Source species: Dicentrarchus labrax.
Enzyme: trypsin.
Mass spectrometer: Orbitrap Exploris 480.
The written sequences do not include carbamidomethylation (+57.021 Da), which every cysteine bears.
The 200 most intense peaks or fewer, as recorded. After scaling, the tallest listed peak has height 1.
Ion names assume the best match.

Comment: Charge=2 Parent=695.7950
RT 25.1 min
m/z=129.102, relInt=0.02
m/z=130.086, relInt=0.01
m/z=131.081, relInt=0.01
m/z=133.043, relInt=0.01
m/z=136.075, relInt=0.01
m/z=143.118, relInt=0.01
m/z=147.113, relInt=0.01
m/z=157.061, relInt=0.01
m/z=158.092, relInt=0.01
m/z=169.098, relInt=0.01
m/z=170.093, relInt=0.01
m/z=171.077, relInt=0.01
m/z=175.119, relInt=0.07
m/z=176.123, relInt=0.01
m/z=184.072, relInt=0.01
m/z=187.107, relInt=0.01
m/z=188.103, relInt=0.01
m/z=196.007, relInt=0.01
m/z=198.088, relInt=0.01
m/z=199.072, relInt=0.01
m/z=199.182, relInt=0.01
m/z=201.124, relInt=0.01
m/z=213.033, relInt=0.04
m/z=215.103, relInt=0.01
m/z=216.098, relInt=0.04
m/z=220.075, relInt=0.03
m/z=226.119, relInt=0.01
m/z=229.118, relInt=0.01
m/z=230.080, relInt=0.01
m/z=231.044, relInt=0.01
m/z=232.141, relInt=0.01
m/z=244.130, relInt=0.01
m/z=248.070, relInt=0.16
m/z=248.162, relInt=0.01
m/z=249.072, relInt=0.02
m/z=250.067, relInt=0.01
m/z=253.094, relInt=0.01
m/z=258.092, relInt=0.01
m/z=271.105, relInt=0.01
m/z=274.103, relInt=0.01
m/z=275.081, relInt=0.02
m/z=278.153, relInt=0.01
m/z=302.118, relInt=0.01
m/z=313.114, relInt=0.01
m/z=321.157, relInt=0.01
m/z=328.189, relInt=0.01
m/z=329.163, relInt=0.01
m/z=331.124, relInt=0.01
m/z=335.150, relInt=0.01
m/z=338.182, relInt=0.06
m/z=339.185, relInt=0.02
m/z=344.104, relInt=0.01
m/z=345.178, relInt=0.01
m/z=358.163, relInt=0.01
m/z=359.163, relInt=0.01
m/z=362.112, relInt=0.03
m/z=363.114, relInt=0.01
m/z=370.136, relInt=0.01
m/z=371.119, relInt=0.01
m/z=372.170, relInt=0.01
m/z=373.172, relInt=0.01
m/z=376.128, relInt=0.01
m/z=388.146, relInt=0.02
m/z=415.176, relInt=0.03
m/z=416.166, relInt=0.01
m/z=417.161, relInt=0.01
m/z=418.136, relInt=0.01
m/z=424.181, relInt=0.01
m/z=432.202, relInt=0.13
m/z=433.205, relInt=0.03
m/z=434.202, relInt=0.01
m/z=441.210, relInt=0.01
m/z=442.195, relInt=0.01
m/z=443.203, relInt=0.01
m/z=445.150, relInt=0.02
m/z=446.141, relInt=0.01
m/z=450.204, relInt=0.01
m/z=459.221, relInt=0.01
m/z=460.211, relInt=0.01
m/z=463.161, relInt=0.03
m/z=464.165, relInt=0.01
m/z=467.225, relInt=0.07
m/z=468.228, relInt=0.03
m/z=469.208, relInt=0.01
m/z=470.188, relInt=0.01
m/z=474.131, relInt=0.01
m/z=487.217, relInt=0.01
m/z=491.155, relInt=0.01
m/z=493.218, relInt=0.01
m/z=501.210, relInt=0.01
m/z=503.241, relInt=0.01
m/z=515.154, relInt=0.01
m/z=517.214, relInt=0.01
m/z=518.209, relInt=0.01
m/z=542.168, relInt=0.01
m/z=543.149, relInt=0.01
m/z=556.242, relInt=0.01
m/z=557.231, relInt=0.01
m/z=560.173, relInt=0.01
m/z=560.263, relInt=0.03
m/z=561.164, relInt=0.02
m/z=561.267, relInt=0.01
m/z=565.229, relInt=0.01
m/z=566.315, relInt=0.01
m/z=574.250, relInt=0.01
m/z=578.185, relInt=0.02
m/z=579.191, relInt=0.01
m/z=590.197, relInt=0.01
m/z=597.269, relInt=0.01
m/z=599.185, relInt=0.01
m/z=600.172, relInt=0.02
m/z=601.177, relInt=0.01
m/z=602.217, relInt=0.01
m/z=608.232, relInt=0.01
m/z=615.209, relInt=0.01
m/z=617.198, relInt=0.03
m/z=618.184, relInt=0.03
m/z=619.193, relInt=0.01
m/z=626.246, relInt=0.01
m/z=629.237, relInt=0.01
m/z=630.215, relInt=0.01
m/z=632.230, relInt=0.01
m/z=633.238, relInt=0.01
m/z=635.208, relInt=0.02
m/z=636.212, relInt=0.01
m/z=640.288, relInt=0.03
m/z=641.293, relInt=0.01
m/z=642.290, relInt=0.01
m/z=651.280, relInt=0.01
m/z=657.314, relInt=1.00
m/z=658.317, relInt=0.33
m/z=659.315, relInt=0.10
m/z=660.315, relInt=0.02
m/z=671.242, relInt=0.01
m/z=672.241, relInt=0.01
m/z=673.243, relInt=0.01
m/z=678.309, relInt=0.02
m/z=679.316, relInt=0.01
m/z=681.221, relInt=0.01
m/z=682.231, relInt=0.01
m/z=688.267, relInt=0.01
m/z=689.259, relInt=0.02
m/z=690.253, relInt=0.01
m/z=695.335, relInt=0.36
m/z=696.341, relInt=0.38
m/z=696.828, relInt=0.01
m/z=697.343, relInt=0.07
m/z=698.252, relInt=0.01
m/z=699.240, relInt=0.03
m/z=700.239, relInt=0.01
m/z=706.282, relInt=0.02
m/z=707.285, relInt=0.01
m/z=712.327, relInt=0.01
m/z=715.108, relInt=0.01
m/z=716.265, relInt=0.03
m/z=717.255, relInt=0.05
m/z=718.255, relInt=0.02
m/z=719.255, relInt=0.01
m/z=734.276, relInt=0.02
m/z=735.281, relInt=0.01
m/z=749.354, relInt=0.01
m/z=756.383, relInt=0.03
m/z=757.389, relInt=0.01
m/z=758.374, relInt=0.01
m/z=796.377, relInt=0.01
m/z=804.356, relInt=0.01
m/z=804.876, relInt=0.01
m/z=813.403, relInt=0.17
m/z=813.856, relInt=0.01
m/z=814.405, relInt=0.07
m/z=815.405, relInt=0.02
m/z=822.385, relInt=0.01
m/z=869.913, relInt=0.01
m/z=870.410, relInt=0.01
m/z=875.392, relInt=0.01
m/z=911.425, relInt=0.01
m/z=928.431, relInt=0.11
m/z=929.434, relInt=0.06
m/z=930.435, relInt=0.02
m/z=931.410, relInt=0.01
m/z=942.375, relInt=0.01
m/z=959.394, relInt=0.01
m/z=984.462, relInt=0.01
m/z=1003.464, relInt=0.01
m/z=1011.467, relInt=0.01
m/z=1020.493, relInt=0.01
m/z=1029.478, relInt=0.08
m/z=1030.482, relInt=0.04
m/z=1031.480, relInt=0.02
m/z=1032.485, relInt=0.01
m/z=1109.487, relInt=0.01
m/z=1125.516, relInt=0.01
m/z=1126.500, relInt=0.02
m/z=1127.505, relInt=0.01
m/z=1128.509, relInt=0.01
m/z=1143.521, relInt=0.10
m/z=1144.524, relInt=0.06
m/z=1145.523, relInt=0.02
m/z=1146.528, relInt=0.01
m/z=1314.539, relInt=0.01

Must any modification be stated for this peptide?
No, nothing to report.

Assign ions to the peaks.
m/z 175.119: y1 +R
m/z 335.150: y2 +C
m/z 432.202: y3 +P
m/z 503.241: y4 +A
m/z 560.263: y5 +G
m/z 657.314: y6 +P
m/z 329.163: y6++
m/z 756.383: y7 +V
m/z 813.403: y8 +G
m/z 928.431: y9 +D
m/z 1029.478: y10 +T
m/z 1143.521: y11 +N
m/z 248.070: b2 +SC
m/z 362.112: b3 +N
m/z 463.161: b4 +T
m/z 578.185: b5 +D
m/z 635.208: b6 +G
m/z 734.276: b7 +V
m/z 959.394: b10 +PGA
m/z 158.092: y1-NH3
m/z 415.176: y3-NH3
m/z 640.288: y6-NH3
m/z 796.377: y8-NH3
m/z 1011.467: y10-H2O
m/z 1125.516: y11-H2O
m/z 1126.500: y11-NH3
m/z 344.104: b3-H2O
m/z 445.150: b4-H2O
m/z 560.173: b5-H2O
m/z 561.164: b5-NH3
m/z 617.198: b6-H2O
m/z 618.184: b6-NH3
m/z 716.265: b7-H2O
m/z 717.255: b7-NH3
m/z 220.075: a2
m/z 706.282: a7
m/z 169.098: internal-AP
m/z 188.103: internal-NT-CO
m/z 198.088: internal-NT-H2O
m/z 216.098: internal-NT
m/z 226.119: internal-PGA
m/z 258.092: internal-PC
m/z 274.103: internal-TDG
m/z 275.081: internal-CN
m/z 313.114: internal-NTD-H2O
m/z 331.124: internal-NTD
m/z 373.172: internal-TDGV
m/z 376.128: internal-CNT
m/z 388.146: internal-NTDG
m/z 491.155: internal-CNTD
m/z 133.043: C(cam) immonium
m/z 176.123: y1 isotope
m/z 249.072: b2 isotope
m/z 363.114: b3 isotope
m/z 433.205: y3 isotope
m/z 464.165: b4 isotope
m/z 561.267: y5 isotope
m/z 579.191: b5 isotope
m/z 619.193: b6-NH3 isotope
m/z 636.212: b6 isotope
m/z 641.293: y6-NH3 isotope
m/z 642.290: y6-NH3 2nd isotope
m/z 658.317: y6 isotope
m/z 659.315: y6 2nd isotope
m/z 660.315: y6 3rd isotope
m/z 707.285: a7 isotope
m/z 718.255: b7-NH3 isotope
m/z 719.255: b7-NH3 2nd isotope
m/z 735.281: b7 isotope
m/z 757.389: y7 isotope
m/z 814.405: y8 isotope
m/z 815.405: y8 2nd isotope
m/z 929.434: y9 isotope
m/z 930.435: y9 2nd isotope
m/z 1030.482: y10 isotope
m/z 1031.480: y10 2nd isotope
m/z 1032.485: y10 3rd isotope
m/z 1127.505: y11-NH3 isotope
m/z 1128.509: y11-NH3 2nd isotope
m/z 1144.524: y11 isotope
m/z 1145.523: y11 2nd isotope
m/z 1146.528: y11 3rd isotope

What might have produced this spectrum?
SCNTDGVPGAPCR
P(correct): 0.99

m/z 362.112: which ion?
Peak at m/z 362.112, assigned b3: the first 3 residues (SCN), charge 1+.

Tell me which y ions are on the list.
y1, y2, y3, y4, y5, y6, y7, y8, y9, y10 and y11.